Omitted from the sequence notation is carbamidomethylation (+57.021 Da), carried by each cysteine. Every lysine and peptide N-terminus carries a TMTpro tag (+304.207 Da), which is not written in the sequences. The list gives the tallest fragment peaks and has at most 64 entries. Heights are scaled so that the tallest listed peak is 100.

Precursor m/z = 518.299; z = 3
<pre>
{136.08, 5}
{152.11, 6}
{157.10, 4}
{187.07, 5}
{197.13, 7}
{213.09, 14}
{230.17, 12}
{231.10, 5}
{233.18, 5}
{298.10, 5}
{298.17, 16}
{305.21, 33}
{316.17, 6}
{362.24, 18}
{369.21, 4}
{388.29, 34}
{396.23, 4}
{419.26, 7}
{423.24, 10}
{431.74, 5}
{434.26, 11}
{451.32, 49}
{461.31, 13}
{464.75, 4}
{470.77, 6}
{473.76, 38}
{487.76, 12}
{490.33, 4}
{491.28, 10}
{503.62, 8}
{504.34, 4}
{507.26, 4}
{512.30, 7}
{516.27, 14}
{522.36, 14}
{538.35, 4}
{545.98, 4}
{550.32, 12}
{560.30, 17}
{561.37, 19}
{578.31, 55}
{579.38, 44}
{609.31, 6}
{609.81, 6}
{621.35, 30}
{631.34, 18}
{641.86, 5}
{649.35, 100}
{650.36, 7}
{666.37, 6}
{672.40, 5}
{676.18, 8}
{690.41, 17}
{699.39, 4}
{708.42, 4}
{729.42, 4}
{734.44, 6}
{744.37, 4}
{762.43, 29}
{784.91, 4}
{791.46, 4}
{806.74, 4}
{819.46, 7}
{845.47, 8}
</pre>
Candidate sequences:
- EGSALT[-18.0106]EGAK (prob. 75%)
- EGSALTE[-18.0106]GAK (prob. 10%)
The fragments leave the site open.
Protein: Band 4.1-like protein 3 (EPB41L3, Q9Y2J2)
Residues: 893-902
Species: Homo sapiens
Neutral mass: 1551.875 Da
Assigned peaks under the best match: {"187.07": "int. EG", "197.13": "int. LT[-18.0106]", "213.09": "int. T[-18.0106]E", "305.21": "whole tag", "396.23": "y5++", "434.26": "b1", "451.32": "y1", "491.28": "b2", "504.34": "y2-H2O", "512.30": "precursor-H2O+++", "522.36": "y2", "550.32": "a3", "560.30": "b3-H2O", "561.37": "y3-H2O", "578.31": "b3", "579.38": "y3", "621.35": "a4", "631.34": "b4-H2O", "649.35": "b4", "690.41": "y4-H2O", "708.42": "y4", "734.44": "a5", "762.43": "b5", "791.46": "y5", "845.47": "b6"}

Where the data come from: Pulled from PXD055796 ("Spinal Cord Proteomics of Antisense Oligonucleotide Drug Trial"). The origin of the sample is Homo sapiens. Experimental condition: run type: fraction series; material: spinal cord tissue; extract: high-pH reversed-phase peptide fraction; fraction: 62. Digestion of the proteins employed trypsin. Note that the data were acquired on Orbitrap Astral with HCD fragmentation.